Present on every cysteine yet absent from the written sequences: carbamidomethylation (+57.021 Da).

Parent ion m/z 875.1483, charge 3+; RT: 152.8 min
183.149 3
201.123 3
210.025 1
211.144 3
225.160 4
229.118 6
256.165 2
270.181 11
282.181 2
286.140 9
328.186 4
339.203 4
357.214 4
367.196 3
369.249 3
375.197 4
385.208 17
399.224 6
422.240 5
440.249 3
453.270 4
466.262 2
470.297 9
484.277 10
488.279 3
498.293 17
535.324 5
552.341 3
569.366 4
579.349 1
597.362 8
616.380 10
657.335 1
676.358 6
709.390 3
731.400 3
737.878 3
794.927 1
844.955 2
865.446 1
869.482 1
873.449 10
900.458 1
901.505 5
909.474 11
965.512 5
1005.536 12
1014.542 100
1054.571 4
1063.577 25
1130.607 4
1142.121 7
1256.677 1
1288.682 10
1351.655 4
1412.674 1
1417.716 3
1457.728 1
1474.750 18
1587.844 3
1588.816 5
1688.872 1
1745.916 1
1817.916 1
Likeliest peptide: LDLGVVPLAGTIGEGTTQGLDKLAER
Probability correct: 0.98
Also possible: none found
Calculated mass: 2622.4228 Da; Error: +0.1 ppm; Explained intensity: 56%; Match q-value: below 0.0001; Taxon: Caenorhabditis elegans; Stretches of unproven order: L1-D2, L3-G4, L8-A9, G15-T16, T17-Q18, G19-L20, A24-R26
Assignments: 1063.577 -> y21++, 1474.750 -> y14, 385.208 -> int(DLGV), 498.293 -> b5, 1005.536 -> y20-NH3++, 270.181 -> int(LGV), 616.380 -> y5, 1288.682 -> y12, 873.449 -> y17++, 286.140 -> int(DLG), 470.297 -> a5, 597.362 -> b6, 399.224 -> b4, 229.118 -> b2, 901.505 -> y8, 965.512 -> y19++, 357.214 -> int(LDK), 375.197 -> y3, 1054.571 -> y21-H2O++, 1130.607 -> y10, 339.203 -> int(PLAG), 569.366 -> a6, 1587.844 -> y15, 731.400 -> y6, 369.249 -> int(LGVV), 737.878 -> y14++, 1417.716 -> y13, 440.249 -> int(PLAGT), 201.123 -> a2, 488.279 -> y4, 282.181 -> int(PLA), 256.165 -> int(GVV), 844.955 -> y16++, 1745.916 -> y17, 900.458 -> y18-NH3++, 1688.872 -> y16, 579.349 -> b6-H2O, 869.482 -> precursor-NH3+++, 1457.728 -> y14-NH3

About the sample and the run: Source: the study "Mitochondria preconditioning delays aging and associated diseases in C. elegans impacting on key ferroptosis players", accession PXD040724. This one is from Caenorhabditis elegans. Experimental condition: material: whole worms; extract: tryptic digest of worm lysate. Cleaved with trypsin. Which instrument? Q Exactive.